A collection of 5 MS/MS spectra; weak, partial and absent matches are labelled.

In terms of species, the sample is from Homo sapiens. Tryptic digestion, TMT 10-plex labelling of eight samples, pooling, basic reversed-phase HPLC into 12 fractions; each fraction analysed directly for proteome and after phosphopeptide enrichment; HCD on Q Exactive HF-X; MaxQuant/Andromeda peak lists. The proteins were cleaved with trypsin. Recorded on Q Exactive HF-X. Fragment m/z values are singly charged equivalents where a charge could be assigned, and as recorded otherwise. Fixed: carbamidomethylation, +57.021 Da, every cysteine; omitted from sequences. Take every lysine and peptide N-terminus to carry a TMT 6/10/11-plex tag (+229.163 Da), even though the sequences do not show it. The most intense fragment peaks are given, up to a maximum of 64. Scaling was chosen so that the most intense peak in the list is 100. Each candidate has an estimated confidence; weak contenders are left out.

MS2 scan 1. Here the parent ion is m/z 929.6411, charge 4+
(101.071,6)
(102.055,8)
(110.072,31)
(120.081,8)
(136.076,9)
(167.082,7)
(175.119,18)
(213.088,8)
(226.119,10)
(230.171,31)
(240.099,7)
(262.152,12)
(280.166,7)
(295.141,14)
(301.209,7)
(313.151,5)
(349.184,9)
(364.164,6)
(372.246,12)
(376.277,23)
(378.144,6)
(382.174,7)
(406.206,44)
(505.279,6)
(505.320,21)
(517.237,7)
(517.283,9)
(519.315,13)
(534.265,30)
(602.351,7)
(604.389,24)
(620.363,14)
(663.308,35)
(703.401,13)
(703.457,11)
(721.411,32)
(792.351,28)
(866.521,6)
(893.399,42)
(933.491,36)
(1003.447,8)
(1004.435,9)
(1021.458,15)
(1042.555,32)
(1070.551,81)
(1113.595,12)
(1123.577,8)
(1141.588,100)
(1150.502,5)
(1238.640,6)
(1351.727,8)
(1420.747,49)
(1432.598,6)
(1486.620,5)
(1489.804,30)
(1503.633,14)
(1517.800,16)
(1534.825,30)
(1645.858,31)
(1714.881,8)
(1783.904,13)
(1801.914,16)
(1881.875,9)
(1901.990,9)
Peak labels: 101.071 (imm Q) | 102.055 (imm E) | 110.072 (imm H) | 120.081 (imm F) | 175.119 (y(1)) | 213.088 (internal-PD) | 226.119 (internal-PQ) | 230.171 (cleaved tag) | 262.152 (y(2)) | 301.209 (b(1)) | 349.184 (y(3)) | 372.246 (b(2)) | 378.144 (internal-PLS(ph)) | 406.206 (y(4)) | 517.237 (y(5)-NH3) | 519.315 (b(3)) | 534.265 (y(5)) | 602.351 (b(4)-H2O) | 620.363 (b(4)) | 663.308 (y(6)) | 703.401 (b(5)-H2O) | 721.411 (b(5)) | 792.351 (y(7)) | 893.399 (y(8)) | 933.491 (b(7)) | 1003.447 (y(9)-H2O) | 1004.435 (y(9)-NH3) | 1021.458 (y(9)) | 1042.555 (a(8)) | 1070.551 (b(8)) | 1113.595 (a(9)) | 1123.577 (b(9)-H2O) | 1141.588 (b(9)) | 1150.502 (y(10)) | 1238.640 (b(10)) | 1351.727 (b(11)) | 1420.747 (b(12)-H3PO4) | 1517.800 (b(13)-H3PO4) | 1645.858 (b(14)-H3PO4)
Match: AAFTTPDHAPLS(ph)PQS(ph)S(ph)VASSGSEQTEEQGSSR
Match confidence: outside chance, 15%
Competing matches: AAFTTPDHAPLS(ph)PQSS(ph)VAS(ph)SGSEQTEEQGSSR (outside chance, 15%); AAFTTPDHAPLS(ph)PQS(ph)SVAS(ph)SGSEQTEEQGSSR (outside chance, 15%); AAFTTPDHAPLS(ph)PQSS(ph)VASSGS(ph)EQTEEQGSSR (outside chance, 10%)

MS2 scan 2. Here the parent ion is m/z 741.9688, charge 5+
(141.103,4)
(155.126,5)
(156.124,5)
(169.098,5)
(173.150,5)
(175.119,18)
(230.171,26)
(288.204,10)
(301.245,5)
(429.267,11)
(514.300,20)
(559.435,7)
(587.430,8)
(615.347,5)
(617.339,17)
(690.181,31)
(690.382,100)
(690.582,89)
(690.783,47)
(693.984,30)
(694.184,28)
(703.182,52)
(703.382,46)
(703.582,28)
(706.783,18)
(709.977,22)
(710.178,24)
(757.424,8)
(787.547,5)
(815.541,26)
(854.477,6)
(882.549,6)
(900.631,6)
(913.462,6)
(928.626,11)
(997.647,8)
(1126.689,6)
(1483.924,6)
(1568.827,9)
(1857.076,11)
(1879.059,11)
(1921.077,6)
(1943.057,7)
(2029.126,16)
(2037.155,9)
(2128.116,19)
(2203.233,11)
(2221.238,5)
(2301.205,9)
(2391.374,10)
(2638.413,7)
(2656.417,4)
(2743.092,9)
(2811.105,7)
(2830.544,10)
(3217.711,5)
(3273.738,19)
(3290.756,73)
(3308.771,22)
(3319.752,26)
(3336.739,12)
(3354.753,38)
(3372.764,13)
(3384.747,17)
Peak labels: 175.119 (y(1)) | 230.171 (cleaved tag) | 288.204 (y(2)) | 429.267 (b(2)) | 514.300 (y(4)) | 615.347 (y(5)) | 757.424 (y(7)) | 854.477 (y(8)) | 913.462 (b(7)) | 2037.155 (b(14)-H3PO4) | 2301.205 (b(16)-H3PO4)
Match: AQPSDNAPAKGN(deam)KS(ph)PS(ph)PPDGSPAATPEIR
Match confidence: uncertain, 55%
Competing matches: AQPSDNAPAKGNKSPS(ph)PPDGS(ph)PAATPEIR via the M+1 peak (outside chance, 5%); AQPSDNAPAKGNKS(ph)PSPPDGS(ph)PAATPEIR via the M+1 peak (outside chance, 5%)

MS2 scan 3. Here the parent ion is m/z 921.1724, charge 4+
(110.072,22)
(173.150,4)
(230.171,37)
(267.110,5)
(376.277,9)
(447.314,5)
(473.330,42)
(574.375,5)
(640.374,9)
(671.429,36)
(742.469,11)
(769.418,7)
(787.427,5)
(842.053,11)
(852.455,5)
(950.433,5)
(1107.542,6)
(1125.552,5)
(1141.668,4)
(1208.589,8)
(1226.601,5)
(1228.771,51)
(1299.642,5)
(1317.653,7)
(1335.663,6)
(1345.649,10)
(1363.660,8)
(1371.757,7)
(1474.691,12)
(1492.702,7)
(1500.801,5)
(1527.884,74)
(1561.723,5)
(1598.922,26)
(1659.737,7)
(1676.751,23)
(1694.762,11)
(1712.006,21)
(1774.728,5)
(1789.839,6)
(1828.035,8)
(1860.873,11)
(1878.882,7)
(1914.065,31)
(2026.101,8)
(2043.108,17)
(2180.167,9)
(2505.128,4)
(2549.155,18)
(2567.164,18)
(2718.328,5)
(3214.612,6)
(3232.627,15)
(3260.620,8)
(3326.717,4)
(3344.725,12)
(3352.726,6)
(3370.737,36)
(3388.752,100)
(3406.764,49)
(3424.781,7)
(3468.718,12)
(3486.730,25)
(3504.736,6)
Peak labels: 110.072 (imm H) | 230.171 (cleaved tag) | 267.110 (internal-HE) | 376.277 (y(1)) | 473.330 (y(2)) | 574.375 (y(3)) | 640.374 (b(4)-H3PO4) | 671.429 (y(4)) | 742.469 (y(5)) | 769.418 (b(5)-H3PO4) | 950.433 (b(6)-H3PO4) | 1228.771 (y(7)) | 1317.653 (y(20)^2) | 1527.884 (y(10)) | 1598.922 (y(11)) | 1712.006 (y(12)) | 1914.065 (y(14)) | 2043.108 (y(15)) | 2180.167 (y(16))
Match: QRGS(ph)ET(ph)GS(ph)ETHESDLAPSDKEAPTPK
Match confidence: outside chance, 30%
Competing matches: QRGSET(ph)GS(ph)ET(ph)HESDLAPSDKEAPTPK (outside chance, 20%); QRGS(ph)ET(ph)GSET(ph)HESDLAPSDKEAPTPK (outside chance, 15%); QRGS(ph)ETGS(ph)ET(ph)HESDLAPSDKEAPTPK (outside chance, 5%)

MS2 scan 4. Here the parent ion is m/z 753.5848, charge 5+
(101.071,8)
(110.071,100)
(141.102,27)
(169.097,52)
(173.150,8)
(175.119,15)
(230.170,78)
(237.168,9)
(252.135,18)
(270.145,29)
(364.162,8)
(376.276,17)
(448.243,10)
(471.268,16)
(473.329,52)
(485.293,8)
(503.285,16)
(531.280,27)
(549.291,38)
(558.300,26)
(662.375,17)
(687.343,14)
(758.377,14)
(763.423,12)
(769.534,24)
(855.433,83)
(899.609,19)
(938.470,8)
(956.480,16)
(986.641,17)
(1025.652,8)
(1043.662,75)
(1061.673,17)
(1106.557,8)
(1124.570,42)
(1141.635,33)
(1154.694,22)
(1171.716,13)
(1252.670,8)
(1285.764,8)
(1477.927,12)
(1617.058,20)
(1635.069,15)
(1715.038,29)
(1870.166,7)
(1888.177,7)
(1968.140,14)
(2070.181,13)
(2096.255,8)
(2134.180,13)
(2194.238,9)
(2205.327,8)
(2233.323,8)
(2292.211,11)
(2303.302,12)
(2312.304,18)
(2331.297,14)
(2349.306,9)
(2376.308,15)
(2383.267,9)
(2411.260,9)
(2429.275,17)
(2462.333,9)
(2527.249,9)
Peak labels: 101.071 (imm Q) | 110.071 (imm H) | 175.119 (y(1)) | 230.170 (cleaved tag) | 252.135 (internal-PAT-H2O) | 270.145 (internal-PAT) | 364.162 (internal-PEH) | 471.268 (y(4)) | 558.300 (y(5)) | 687.343 (y(6)) | 758.377 (y(7)) | 769.534 (b(3)-H3PO4) | 855.433 (y(8)) | 938.470 (y(9)-H2O) | 956.480 (y(9)) | 1106.557 (y(11)-H2O) | 1124.570 (y(11)) | 1477.927 (b(6)) | 1715.038 (b(9)-H3PO4) | 2292.211 (b(14)-H3PO4) | 2429.275 (b(15)-H3PO4) | 2527.249 (b(15))
Match: LKS(ph)PKRPAS(ph)PSS(ph)PEHLPATPAESPAQR
Match confidence: uncertain, 40%
Competing matches: LKS(ph)PKRPASPS(ph)S(ph)PEHLPATPAESPAQR (outside chance, 35%); LKS(ph)PKRPAS(ph)PS(ph)SPEHLPATPAESPAQR (outside chance, 20%)

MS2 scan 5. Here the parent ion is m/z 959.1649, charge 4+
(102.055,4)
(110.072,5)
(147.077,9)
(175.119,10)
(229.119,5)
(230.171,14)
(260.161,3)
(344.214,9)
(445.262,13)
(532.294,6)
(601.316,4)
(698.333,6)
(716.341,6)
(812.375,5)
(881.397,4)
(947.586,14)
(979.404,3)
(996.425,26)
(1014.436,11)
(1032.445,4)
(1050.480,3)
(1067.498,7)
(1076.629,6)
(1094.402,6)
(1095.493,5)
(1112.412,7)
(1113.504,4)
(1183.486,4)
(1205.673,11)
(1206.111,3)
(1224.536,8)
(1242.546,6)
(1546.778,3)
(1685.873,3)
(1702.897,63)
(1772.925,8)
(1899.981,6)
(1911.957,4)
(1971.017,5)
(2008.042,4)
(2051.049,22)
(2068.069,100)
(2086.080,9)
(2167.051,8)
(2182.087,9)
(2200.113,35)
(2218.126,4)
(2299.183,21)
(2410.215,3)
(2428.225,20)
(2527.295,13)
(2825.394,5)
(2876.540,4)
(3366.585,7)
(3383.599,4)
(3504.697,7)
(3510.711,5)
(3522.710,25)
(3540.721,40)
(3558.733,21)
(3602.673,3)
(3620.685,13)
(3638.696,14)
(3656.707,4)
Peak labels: 102.055 (imm E) | 175.119 (y(1)) | 230.171 (cleaved tag) | 344.214 (b(1)) | 445.262 (b(2)) | 532.294 (b(3)) | 601.316 (b(4)-H3PO4) | 716.341 (b(5)-H3PO4) | 947.586 (y(6)) | 1076.629 (y(7)) | 1112.412 (b(8)-H3PO4) | 1205.673 (y(8)) | 1685.873 (y(12)-NH3) | 1702.897 (y(12)) | 1899.981 (y(14)-H3PO4) | 1971.017 (y(15)-H3PO4) | 2068.069 (y(16)-H3PO4)
Match: NTSS(ph)DNS(ph)DVEVMPAQS(ph)PREDEESSIQKR
Match confidence: probable, 95%
Competing matches: none in contention